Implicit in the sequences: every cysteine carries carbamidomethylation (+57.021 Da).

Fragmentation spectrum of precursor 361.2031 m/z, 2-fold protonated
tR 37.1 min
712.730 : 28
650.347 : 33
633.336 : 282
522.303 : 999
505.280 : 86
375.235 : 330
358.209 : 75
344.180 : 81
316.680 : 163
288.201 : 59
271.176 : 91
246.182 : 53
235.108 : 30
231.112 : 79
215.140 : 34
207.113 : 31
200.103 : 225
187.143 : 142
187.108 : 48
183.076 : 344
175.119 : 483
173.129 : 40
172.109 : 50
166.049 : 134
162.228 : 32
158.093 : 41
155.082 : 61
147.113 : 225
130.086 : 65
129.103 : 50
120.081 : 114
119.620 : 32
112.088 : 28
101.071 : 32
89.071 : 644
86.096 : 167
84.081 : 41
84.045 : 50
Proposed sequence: AGAFSLR (prob. 95%)
PTMs: none | Chemical formula: C32H52N10O9 | Calculated mass: 720.3919 Da | Intensity explained: 60% | Backbone bonds with an ion: 4 of 6 | Protein match: ATPase autophosphorylase, conjugal transfer protein (trbB, Q5NV43) | Residues: 136-142 | Species: Cupriavidus metallidurans | Measured neutral mass: 720.392 Da | Order not shown by the fragments: A1-A3
Fragment assignments:
y1+: 175.119
y2+: 288.201
y3+: 375.235
y4+: 522.303
b3+: 200.103
y1-NH3+: 158.093
y2-NH3+: 271.176
y3-NH3+: 358.209
y4-NH3+: 505.280
y6-NH3+: 633.336
y6-H2O++: 316.680
a2+: 101.071
a3+: 172.109
internal-FS-CO: 207.113
internal-FS: 235.108
immonium L/I: 86.096
immonium R-NH3: 112.088
immonium F: 120.081

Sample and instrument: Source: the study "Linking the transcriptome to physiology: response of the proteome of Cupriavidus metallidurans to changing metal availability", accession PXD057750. The sample was taken from Cupriavidus metallidurans CH34. Recorded for this sample: medium: Tris-buffered mineral salt medium with sodium gluconate. The proteins underwent trypsin digestion. Instrument used: Orbitrap Exploris 480. Fragmentation used: HCD.